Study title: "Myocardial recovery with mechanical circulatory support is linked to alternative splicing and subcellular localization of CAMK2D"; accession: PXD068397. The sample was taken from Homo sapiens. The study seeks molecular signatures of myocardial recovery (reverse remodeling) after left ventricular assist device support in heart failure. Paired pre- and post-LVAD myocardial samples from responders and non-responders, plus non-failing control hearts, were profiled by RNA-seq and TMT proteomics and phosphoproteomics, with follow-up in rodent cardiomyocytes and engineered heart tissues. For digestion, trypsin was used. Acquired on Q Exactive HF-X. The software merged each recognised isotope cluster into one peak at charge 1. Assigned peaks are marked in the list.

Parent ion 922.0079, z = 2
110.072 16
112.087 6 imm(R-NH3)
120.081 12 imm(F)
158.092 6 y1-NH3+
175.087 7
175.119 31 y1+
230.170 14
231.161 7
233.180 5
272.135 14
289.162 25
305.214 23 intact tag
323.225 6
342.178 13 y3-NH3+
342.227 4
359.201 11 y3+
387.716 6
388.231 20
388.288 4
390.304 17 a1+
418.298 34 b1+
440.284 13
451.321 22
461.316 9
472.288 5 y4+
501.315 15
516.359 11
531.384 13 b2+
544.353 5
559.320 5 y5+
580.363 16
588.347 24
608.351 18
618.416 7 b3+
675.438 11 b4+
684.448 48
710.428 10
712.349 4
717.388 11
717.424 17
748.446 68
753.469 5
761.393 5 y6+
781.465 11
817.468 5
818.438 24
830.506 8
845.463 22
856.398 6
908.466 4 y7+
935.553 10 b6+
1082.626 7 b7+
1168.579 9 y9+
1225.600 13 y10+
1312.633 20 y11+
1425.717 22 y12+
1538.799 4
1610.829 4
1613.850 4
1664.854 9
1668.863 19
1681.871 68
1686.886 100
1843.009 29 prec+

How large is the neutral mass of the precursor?
From (m/z − 1.00728) × 2 we get 1842.001 Da.

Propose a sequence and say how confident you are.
{"[TMTpro]-LLSGPYFW[Oxidation]SLPSR": "high"}

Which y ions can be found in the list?
y1, y3, y4, y5, y6, y7, y9, y10, y11 and y12.

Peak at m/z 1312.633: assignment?
m/z 1312.633: y11+, the last 11 residues (SGPYFWSLPSR), charge 1+.

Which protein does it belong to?
Basement membrane-specific heparan sulfate proteoglycan core protein (HSPG2, P98160), residues 984 to 996.